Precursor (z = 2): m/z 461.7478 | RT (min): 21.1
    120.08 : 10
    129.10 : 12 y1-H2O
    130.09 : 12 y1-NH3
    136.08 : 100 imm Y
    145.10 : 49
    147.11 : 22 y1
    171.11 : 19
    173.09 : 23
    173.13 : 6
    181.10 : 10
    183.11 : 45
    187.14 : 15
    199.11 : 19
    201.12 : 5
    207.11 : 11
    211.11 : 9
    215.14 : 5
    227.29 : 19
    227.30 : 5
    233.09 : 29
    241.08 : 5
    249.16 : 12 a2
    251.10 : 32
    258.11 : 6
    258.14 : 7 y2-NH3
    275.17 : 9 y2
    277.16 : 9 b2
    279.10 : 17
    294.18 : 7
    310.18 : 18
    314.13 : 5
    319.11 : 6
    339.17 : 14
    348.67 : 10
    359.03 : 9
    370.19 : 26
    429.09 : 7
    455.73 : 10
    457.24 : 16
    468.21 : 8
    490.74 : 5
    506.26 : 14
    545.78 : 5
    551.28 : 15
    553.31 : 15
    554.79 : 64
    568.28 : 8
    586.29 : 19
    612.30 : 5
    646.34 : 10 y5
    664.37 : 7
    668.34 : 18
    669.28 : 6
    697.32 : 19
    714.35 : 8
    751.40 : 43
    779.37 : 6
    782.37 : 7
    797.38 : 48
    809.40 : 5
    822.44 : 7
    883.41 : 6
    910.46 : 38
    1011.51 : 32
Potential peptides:
1) YIEELQK (25%)
2) LYEAGELK (20%)
3) something unlisted (55%)
More than one sequence is compatible with the scan.

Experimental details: Taxonomy: Homo sapiens. The peptides result from digestion with trypsin. MS2 spectra: HCD, acquired on Orbitrap Exploris 480.